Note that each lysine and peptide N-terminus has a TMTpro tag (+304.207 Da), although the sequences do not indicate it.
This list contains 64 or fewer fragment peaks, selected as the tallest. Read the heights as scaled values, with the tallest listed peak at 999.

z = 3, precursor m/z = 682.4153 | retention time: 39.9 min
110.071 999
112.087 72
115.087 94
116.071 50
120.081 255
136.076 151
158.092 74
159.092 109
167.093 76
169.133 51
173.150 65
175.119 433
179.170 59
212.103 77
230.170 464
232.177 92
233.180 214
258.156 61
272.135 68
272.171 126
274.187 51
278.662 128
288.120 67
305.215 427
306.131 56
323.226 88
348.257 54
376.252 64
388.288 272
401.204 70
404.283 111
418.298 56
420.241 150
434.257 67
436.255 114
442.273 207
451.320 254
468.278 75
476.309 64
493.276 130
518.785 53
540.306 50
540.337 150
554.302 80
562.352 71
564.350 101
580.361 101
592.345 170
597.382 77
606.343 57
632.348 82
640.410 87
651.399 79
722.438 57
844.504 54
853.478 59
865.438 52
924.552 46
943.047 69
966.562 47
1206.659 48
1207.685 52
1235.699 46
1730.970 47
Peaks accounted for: {"tag ion": 305.22, "b1": 420.24, "y1": 451.32, "b3^2": 476.31, "b4^2": 540.34, "y2-H2O": 562.35, "y2": 580.36, "y3": 651.40, "y4": 722.44, "y5": 853.48, "y6": 966.56}
Candidates, best first: {"DKVQLMAAEK": "90%"}
Modifications: only the fixed ones
Formula: C72[13C]21H160N16[15N]6O25S
Error: +3.3 ppm
Explained intensity: 19%
Bonds covered: 8 of 9
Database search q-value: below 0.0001
Source protein: E3 ubiquitin-protein ligase BRE1A (RNF20, Q5VTR2)
Residues: 659-668
Taxon: Homo sapiens
Order taken from the database: K2-V3

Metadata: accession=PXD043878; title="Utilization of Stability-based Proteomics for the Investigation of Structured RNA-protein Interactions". The origin of the sample is Homo sapiens. Sample conditions: strain: LNCaP; material: nuclear lysate. The protease used was trypsin. Tandem mass spectra were obtained on Orbitrap Exploris 480 by means of HCD fragmentation.